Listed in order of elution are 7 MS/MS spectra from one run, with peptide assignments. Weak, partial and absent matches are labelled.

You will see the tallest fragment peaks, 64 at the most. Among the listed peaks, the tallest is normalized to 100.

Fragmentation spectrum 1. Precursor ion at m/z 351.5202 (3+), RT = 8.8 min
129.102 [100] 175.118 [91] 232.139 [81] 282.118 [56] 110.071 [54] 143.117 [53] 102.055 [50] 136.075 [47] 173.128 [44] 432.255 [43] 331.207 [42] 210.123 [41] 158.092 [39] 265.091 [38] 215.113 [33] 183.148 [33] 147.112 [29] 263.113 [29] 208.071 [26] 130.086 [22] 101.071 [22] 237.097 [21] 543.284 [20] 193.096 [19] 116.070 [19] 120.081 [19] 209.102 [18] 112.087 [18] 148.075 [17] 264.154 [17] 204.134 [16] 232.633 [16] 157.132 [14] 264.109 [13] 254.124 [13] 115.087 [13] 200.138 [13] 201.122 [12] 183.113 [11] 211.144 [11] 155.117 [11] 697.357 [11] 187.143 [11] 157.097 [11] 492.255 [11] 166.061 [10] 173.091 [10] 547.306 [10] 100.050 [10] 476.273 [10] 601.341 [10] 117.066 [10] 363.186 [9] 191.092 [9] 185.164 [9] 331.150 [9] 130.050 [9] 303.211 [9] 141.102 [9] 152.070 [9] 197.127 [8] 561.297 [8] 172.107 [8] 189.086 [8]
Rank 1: SH(cam)PIETVGR
Estimated probability: 40%
Other candidates: (cam)-SHPIETVGR (30%)
The peaks do not settle the modification site.
Assigned peaks for the leading candidate:
- Imm-E, 102.055
- Imm-H, 110.071
- Imm-R-NH3, 112.087
- y1-NH3, 158.092
- y1, 175.118
- y2-NH3, 215.113
- y2, 232.139
- a2, 254.124
- b2-H2O, 264.109
- b2, 282.118
- y3, 331.207
- y4, 432.255
- b4, 492.255
- y5-H2O, 543.284
- y5, 561.297

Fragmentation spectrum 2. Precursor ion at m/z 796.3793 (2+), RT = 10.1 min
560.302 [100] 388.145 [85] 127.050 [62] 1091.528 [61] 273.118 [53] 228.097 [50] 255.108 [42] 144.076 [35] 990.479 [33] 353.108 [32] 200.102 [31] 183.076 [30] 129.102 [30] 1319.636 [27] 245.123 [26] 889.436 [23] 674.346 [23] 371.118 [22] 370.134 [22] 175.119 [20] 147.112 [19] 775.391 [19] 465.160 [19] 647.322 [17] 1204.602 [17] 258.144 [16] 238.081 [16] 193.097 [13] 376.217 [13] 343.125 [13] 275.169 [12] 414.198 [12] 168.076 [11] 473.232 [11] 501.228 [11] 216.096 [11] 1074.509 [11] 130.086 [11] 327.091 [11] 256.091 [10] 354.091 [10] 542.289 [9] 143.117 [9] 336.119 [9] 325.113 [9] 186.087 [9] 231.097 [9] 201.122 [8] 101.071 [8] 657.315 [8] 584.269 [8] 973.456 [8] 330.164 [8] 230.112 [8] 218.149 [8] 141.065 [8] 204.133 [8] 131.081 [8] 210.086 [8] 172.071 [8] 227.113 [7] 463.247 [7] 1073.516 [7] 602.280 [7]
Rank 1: (cam)-NTDINFDQQQRR
Estimated probability: 40%
Assigned peaks:
- Imm-Q, 101.071
- a1, 144.076
- b1, 172.071
- y1, 175.119
- a2, 245.123
- b2-H2O, 255.108
- b2-NH3, 256.091
- b2, 273.118
- int. TDI, 330.164
- b3-H2O, 370.134
- b3-NH3, 371.118
- b3, 388.145
- a4, 473.232
- b4, 501.228
- y8-H2O, 1073.516
- y8-NH3, 1074.509
- y8, 1091.528
- y9, 1204.602
- y10, 1319.636

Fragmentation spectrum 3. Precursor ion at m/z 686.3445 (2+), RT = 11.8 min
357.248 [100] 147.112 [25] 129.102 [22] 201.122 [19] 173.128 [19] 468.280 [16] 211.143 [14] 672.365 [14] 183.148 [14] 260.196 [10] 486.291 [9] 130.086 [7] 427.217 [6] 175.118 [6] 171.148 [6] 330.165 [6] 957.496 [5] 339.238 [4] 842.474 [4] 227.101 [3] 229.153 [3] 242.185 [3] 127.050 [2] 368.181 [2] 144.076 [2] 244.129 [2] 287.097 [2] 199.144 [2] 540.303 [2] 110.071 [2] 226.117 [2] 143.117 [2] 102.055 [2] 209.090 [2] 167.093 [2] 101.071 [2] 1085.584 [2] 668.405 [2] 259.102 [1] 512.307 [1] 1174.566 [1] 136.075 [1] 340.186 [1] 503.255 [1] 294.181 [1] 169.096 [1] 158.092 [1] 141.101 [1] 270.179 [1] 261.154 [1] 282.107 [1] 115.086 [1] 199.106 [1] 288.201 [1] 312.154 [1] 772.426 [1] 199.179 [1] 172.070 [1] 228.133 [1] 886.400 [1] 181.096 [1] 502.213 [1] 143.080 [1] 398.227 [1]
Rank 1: (cam)-NDKDGIPATVER
Estimated probability: 40%
Assigned peaks:
- Imm-E, 102.055
- a1, 144.076
- y1-NH3, 158.092
- b1, 172.070
- y1, 175.118
- a2, 259.102
- b2, 287.097
- y6, 672.365
- y8, 842.474
- y9, 957.496
- y10, 1085.584

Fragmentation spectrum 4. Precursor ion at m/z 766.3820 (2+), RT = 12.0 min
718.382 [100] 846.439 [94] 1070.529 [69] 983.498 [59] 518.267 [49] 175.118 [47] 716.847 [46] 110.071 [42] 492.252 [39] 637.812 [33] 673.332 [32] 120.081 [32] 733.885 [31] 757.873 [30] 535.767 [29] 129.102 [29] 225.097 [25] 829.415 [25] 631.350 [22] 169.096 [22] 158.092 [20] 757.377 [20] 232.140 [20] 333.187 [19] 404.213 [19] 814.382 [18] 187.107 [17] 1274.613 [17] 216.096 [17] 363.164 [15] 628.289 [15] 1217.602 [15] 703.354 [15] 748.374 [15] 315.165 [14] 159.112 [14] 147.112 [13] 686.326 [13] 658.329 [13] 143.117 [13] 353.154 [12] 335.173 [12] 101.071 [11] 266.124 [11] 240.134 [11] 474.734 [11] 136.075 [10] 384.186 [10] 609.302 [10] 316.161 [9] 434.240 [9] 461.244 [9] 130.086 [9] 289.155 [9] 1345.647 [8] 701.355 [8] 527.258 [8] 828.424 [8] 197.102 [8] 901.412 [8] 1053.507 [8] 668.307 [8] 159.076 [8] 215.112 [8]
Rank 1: VSAGFSHQSLGQTGR
Estimated probability: 99%
Mods: none | Chemical formula: C64H102N22O22 | Error: -2.9 ppm | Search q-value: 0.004 | Residues the ladder does not order: none
Assigned peaks:
- Imm-Q, 101.071
- Imm-H, 110.071
- Imm-F, 120.081
- y1-NH3, 158.092
- int. SA, 159.076
- a2, 159.112
- b2-H2O, 169.096
- y1, 175.118
- b2, 187.107
- int. SH-CO, 197.102
- y2-NH3, 215.112
- int. QS, 216.096
- int. SH, 225.097
- y2, 232.140
- b3-H2O, 240.134
- int. HQ, 266.124
- b4, 315.165
- y3-NH3, 316.161
- y3, 333.187
- int. SHQ, 353.154
- int. SAGF, 363.164
- y4, 461.244
- y9++, 492.252
- y5, 518.267
- b11-H2O++, 527.258
- y10++, 535.767
- y11++, 609.302
- y6, 631.350
- y12++, 637.812
- a7, 658.329
- b7-H2O, 668.307
- y13++, 673.332
- b7, 686.326
- y7-NH3, 701.355
- y14++, 716.847
- y7, 718.382
- parent-H2O++, 757.377
- parent-NH3++, 757.873
- b8, 814.382
- y8-H2O, 828.424
- y8-NH3, 829.415
- y8, 846.439
- b9, 901.412
- y9, 983.498
- b11-H2O, 1053.507
- y10, 1070.529
- y11, 1217.602
- y12, 1274.613
- y13, 1345.647

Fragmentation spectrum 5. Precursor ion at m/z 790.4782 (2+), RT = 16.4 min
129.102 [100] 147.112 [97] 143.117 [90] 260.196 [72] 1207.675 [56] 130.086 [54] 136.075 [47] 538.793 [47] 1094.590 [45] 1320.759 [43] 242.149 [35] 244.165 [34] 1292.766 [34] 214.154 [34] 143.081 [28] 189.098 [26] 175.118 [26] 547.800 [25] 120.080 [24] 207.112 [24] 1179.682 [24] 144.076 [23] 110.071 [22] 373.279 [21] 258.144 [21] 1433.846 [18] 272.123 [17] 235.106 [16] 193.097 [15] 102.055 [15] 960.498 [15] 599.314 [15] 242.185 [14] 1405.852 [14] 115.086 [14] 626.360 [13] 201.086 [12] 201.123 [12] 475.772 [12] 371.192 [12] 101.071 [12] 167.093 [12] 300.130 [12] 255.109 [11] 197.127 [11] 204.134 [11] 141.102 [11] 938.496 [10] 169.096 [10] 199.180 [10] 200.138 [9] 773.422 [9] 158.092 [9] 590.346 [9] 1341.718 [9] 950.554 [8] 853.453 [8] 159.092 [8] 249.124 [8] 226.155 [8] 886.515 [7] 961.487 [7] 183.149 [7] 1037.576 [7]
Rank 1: (cam)-IAEVRPQVSGIILK
Estimated probability: 55%
Assigned peaks:
- Imm-Q, 101.071
- Imm-E, 102.055
- y1-H2O, 129.102
- y1-NH3, 130.086
- a1, 143.117
- y1, 147.112
- int. AE, 201.086
- a2, 214.154
- b2, 242.149
- y2-H2O, 242.185
- int. SGI, 258.144
- y2, 260.196
- b3, 371.192
- y3, 373.279
- b8++, 475.772
- b10-H2O++, 538.793
- b10++, 547.800
- b5, 626.360
- b9, 1037.576
- b10, 1094.590
- a11, 1179.682
- b11, 1207.675
- a12, 1292.766
- b12, 1320.759
- a13, 1405.852
- b13, 1433.846

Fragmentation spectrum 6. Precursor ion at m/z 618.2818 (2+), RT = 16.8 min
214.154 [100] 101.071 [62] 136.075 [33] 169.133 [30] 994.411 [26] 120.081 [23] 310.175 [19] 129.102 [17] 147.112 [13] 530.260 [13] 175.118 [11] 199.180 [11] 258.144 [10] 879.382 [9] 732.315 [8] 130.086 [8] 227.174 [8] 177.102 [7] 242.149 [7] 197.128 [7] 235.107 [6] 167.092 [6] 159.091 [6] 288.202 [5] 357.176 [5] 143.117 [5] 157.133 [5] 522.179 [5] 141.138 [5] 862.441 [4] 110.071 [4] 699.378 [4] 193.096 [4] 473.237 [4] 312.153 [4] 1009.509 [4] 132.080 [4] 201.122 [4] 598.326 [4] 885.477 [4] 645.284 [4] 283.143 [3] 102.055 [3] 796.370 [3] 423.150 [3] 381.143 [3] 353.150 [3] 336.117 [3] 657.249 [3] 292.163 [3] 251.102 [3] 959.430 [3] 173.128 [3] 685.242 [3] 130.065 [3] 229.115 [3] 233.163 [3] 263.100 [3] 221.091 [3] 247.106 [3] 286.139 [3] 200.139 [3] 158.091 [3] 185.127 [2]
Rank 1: (cam)-AIDFSDGYYK
Estimated probability: 70%
Assigned peaks:
- a1, 101.071
- Imm-F, 120.081
- y1-H2O, 129.102
- y1-NH3, 130.086
- Imm-Y, 136.075
- y1, 147.112
- int. GY-CO, 193.096
- int. ID-CO, 201.122
- a2, 214.154
- int. GY, 221.091
- int. ID, 229.115
- int. FS, 235.107
- b2, 242.149
- int. DF, 263.100
- y2-H2O, 292.163
- y2, 310.175
- int. DGY, 336.117
- b3, 357.176
- int. SDGY, 423.150
- y3, 473.237
- y4, 530.260
- y5, 645.284
- y6, 732.315
- y7, 879.382
- y8, 994.411

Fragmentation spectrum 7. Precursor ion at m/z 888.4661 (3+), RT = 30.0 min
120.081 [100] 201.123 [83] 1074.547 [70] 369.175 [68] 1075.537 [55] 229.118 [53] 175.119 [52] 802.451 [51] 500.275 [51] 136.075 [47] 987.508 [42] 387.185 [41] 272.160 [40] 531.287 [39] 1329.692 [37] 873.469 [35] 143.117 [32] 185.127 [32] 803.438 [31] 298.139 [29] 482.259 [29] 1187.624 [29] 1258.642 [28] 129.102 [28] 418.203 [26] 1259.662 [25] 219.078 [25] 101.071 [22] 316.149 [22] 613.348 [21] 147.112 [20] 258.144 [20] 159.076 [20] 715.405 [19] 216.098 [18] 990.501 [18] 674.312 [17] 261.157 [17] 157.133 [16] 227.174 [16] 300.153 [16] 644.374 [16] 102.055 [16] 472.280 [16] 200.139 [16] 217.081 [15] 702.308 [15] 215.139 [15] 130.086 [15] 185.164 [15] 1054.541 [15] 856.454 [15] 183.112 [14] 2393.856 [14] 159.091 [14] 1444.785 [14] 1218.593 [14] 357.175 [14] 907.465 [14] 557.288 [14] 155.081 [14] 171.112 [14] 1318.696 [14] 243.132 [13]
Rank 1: DLSALLGGETNFIAALSNASALLNER selected as M+3
Estimated probability: 50%
Other candidates: DLSALLGGETNFIAALSNASALINER selected as M+3 (50%)
The sequence fits with Ile and with Leu.
Assigned peaks for the leading candidate:
- Imm-E, 102.055
- Imm-F, 120.081
- int. LG-CO, 143.117
- int. AL-CO, 157.133
- int. SA, 159.076
- int. LG, 171.112
- y1, 175.119
- int. AL, 185.127
- a2, 201.123
- int. TN, 216.098
- int. LL, 227.174
- b2, 229.118
- int. FI, 261.157
- int. LSA, 272.160
- b3-H2O, 298.139
- b3, 316.149
- int. LNE, 357.175
- b4-H2O, 369.175
- b4, 387.185
- y3, 418.203
- b5-H2O, 482.259
- b5, 500.275
- y4, 531.287
- b6, 613.348
- y5, 644.374
- y6, 715.405
- y7, 802.451
- b9, 856.454
- y8, 873.469
- y9, 987.508
- y10, 1074.547
- y11, 1187.624
- b12, 1218.593
- y13, 1329.692

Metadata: The peptides result from digestion with trypsin. The mass spectrometer used was Q Exactive HF, with HCD as the fragmentation method.